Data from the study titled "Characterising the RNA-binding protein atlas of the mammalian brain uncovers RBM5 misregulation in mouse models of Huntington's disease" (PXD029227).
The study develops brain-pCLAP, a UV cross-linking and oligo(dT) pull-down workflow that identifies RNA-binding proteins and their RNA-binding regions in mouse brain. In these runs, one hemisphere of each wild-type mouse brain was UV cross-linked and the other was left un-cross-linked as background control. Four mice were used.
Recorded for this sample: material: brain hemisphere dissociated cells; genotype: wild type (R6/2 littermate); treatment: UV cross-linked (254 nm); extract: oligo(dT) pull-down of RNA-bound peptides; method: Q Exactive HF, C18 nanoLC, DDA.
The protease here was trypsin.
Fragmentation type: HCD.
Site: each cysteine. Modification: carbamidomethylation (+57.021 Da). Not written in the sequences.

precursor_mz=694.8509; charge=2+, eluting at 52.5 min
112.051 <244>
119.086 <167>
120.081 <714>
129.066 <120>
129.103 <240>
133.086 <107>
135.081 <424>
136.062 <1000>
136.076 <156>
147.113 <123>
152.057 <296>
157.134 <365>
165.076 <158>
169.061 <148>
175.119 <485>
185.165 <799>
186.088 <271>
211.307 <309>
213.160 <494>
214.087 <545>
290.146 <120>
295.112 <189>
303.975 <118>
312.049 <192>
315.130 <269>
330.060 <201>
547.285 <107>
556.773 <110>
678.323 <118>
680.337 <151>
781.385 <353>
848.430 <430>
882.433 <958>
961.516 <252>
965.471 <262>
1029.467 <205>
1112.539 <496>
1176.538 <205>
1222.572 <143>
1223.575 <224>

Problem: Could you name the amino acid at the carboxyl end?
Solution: Arginine, written R.

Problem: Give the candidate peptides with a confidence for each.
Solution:
1. IVFM[Oxidation]TTNYIDR (prob. 99%)

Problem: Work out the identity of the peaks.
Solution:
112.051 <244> unknown
119.086 <167> unknown
120.081 <714> imm. F
129.066 <120> unknown
129.103 <240> unknown
133.086 <107> unknown
135.081 <424> unknown
136.062 <1000> unknown
136.076 <156> imm. Y
147.113 <123> unknown
152.057 <296> unknown
157.134 <365> unknown
165.076 <158> unknown
169.061 <148> unknown
175.119 <485> y1
185.165 <799> a2
186.088 <271> unknown
211.307 <309> unknown
213.160 <494> b2
214.087 <545> unknown
290.146 <120> y2
295.112 <189> unknown
303.975 <118> unknown
312.049 <192> unknown
315.130 <269> unknown
330.060 <201> unknown
547.285 <107> unknown
556.773 <110> unknown
678.323 <118> unknown
680.337 <151> y5
781.385 <353> y6
848.430 <430> unknown
882.433 <958> y7
961.516 <252> unknown
965.471 <262> y8-CH4SO
1029.467 <205> y8
1112.539 <496> y9-CH4SO
1176.538 <205> y9
1222.572 <143> unknown
1223.575 <224> unknown

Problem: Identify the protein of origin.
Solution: Mitochondrial chaperone BCS1 (Bcs1l, Q9CZP5), residues 326 to 336.